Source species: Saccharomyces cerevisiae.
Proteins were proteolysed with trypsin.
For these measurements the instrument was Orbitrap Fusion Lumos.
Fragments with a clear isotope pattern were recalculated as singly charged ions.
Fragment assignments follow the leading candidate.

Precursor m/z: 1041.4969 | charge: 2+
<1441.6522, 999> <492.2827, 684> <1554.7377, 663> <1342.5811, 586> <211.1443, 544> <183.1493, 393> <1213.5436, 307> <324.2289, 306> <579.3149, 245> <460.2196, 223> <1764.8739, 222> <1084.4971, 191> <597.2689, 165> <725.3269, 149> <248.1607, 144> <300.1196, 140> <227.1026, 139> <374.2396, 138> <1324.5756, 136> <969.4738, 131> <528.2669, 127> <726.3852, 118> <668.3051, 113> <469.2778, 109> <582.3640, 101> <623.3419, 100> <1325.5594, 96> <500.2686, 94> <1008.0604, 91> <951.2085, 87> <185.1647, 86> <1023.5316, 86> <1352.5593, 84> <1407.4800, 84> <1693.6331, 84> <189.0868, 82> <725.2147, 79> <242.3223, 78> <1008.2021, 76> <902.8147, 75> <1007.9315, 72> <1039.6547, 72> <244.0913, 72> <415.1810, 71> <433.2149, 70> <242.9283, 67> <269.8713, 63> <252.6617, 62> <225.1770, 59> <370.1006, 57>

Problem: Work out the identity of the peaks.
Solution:
248.1607	y2
492.2827	y4
579.3149	y5
726.3852	y6
969.4738	y8
1084.4971	y9
1213.5436	y10
1342.5811	y11
1441.6522	y12
1554.7377	y13
1764.8739	y15
189.0868	b2
415.1810	b4
528.2669	b5
1324.5756	y11-H2O
1325.5594	y11-NH3
300.1196	b3-H2O
623.3419	b6-H2O
500.2686	a5
183.1493	int(PI-CO)
211.1443	int(PI)
227.1026	int(EP)
244.0913	int(NE)
324.2289	int(PII)

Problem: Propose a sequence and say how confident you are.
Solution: STEPIIVEEDNEFSPFTK
Probability: 0.99

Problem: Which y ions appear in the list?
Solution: y2, y4, y5, y6, y8, y9, y10, y11, y12, y13 and y15.

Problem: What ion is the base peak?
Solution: Ion y12 is the peak at m/z 1441.6522: the last 12 residues (VEEDNEFSPFTK), charge 1+.

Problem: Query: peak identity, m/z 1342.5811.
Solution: At m/z 1342.5811 the ion is y11, which denotes the last 11 residues (EEDNEFSPFTK), charge 1+.